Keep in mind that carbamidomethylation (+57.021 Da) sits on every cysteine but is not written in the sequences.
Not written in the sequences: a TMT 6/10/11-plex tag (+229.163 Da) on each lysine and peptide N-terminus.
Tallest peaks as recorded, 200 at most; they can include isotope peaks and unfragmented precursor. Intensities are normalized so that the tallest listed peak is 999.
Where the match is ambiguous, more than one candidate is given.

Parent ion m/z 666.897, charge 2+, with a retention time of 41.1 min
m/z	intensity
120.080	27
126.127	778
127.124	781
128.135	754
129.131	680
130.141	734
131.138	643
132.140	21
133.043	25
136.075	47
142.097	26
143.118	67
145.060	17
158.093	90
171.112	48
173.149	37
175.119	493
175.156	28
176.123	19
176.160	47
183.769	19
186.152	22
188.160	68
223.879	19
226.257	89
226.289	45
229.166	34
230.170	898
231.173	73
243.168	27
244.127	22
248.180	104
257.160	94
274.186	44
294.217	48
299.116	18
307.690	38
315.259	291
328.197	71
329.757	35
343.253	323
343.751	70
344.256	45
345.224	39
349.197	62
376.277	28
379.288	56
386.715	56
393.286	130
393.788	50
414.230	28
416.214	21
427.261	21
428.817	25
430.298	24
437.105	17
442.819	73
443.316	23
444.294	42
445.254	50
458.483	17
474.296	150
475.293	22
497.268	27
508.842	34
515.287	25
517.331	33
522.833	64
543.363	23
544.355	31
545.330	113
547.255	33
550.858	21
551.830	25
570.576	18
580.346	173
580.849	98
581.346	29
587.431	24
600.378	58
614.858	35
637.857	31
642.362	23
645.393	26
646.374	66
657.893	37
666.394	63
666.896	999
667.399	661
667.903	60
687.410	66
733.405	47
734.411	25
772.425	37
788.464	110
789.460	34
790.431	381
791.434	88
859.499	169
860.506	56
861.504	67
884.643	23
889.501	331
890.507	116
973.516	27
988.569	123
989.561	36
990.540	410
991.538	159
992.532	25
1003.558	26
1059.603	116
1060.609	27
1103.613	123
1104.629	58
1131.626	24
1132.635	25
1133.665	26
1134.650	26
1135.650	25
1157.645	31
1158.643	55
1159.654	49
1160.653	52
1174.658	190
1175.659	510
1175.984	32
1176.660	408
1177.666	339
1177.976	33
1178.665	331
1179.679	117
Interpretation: IMATSGVVAVR - 99%
Chemical formula: C55[13C]4H106N15[15N]O16S | Monoisotopic mass: 1331.7798 Da | Matched intensity: 70% | Cleavages seen: 10 of 10 | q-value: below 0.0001 | Source protein: CLIP-associating protein 1 (CLASP1, Q7Z460) | Protein's organism: Homo sapiens | Order not fixed by the main ion series: none
Peak identities: [(126.13, "reporter"), (127.12, "reporter"), (128.14, "reporter"), (129.13, "reporter"), (130.14, "reporter"), (131.14, "reporter"), (132.14, "reporter isotope"), (143.12, "int VA-CO"), (145.06, "int SG"), (158.09, "y1-NH3"), (171.11, "int VA"), (175.12, "y1"), (176.12, "y1 isotope"), (230.17, "whole tag"), (231.17, "whole tag isotope"), (244.13, "int SGV"), (257.16, "y2-NH3"), (274.19, "y2"), (315.26, "a1"), (328.20, "y3-NH3"), (343.25, "b1"), (344.26, "b1 isotope"), (345.22, "y3"), (427.26, "y4-NH3"), (444.29, "y4"), (474.30, "b2"), (517.33, "a3"), (543.36, "y5"), (545.33, "b3"), (600.38, "y6"), (646.37, "b4"), (657.89, "parent-H2O^2+"), (666.90, "parent^2+"), (667.40, "parent^2+ isotope"), (667.90, "parent^2+ 2nd isotope"), (687.41, "y7"), (733.41, "b5"), (734.41, "b5 isotope"), (772.43, "b6-H2O"), (788.46, "y8"), (789.46, "y8 isotope"), (790.43, "b6"), (791.43, "b6 isotope"), (859.50, "y9"), (860.51, "y9 isotope"), (861.50, "a7"), (889.50, "b7"), (890.51, "b7 isotope"), (973.52, "y10-NH3"), (988.57, "b8"), (990.54, "y10"), (991.54, "y10 isotope"), (1059.60, "b9"), (1060.61, "b9 isotope")]

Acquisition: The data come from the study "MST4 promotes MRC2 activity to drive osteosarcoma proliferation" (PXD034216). The sample originates from Homo sapiens. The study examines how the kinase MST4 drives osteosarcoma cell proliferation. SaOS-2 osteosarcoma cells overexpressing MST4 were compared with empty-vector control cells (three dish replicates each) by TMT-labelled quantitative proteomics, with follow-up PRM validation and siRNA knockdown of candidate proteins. Protein digestion was performed with trypsin. Precursors were fragmented using HCD; instrument: Orbitrap Fusion.